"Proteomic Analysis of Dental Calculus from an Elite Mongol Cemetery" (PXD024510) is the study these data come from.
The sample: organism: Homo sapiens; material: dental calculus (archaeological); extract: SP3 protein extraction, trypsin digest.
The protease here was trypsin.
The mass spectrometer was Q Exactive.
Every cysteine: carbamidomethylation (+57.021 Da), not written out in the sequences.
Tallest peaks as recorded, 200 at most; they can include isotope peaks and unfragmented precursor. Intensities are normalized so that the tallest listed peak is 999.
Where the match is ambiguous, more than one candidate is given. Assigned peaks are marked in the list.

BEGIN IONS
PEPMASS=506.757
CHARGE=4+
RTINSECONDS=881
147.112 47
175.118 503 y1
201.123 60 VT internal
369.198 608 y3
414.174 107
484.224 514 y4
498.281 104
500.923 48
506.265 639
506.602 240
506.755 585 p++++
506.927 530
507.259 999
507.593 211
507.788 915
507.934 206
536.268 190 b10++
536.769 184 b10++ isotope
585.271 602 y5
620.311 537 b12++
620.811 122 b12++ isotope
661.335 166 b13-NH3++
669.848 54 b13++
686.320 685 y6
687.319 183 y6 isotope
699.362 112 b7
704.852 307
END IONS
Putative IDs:
1. KAVEEAAKDEPAVTTDGHR (confidence 90%)
Formula: C84H138N26O32
Backbone bonds with an ion: 8 of 18
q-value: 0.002
Measured neutral mass: 2022.999 Da